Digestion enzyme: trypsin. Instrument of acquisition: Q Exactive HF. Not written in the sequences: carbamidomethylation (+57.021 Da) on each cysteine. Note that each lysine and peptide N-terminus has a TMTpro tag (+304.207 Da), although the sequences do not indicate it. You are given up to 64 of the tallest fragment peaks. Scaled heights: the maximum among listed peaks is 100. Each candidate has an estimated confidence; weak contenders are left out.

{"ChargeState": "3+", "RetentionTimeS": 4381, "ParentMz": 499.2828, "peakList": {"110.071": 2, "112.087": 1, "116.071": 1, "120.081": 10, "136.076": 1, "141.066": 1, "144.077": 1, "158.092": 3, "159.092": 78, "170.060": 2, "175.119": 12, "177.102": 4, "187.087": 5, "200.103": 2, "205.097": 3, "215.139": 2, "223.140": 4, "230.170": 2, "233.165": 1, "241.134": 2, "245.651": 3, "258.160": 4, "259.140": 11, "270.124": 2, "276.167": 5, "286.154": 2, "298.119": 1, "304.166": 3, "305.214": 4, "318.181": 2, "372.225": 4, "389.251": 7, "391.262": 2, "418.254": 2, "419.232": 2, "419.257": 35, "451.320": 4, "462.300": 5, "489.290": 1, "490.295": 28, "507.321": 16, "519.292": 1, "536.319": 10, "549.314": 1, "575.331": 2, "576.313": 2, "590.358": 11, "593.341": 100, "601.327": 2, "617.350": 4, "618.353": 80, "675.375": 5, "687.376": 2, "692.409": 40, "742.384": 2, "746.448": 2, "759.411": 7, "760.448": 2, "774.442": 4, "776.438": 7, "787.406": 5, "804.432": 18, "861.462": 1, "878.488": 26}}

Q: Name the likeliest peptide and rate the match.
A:
* NAQWVGFITR 99%

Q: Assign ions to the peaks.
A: [(112.087, "immonium R-NH3"), (120.081, "immonium F"), (158.092, "y1-NH3"), (159.092, "immonium W"), (175.119, "y1"), (177.102, "internal-GF-CO"), (200.103, "internal-AQ"), (205.097, "internal-GF"), (215.139, "internal-IT"), (258.160, "internal-WV-CO"), (259.140, "y2-NH3"), (276.167, "y2"), (286.154, "internal-WV"), (304.166, "internal-VGF"), (305.214, "whole tag"), (318.181, "internal-GFI"), (372.225, "y3-NH3"), (389.251, "y3"), (391.262, "a1"), (419.232, "internal-GFIT"), (419.257, "b1"), (462.300, "a2"), (490.295, "b2"), (519.292, "y4-NH3"), (536.319, "y4"), (575.331, "y5-H2O"), (576.313, "y5-NH3"), (590.358, "a3"), (593.341, "y5"), (601.327, "b3-NH3"), (618.353, "b3"), (692.409, "y6"), (776.438, "a4"), (787.406, "b4-NH3"), (804.432, "b4"), (861.462, "y7-NH3"), (878.488, "y7")]

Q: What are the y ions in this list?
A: y1, y2, y3, y4, y5, y6 and y7.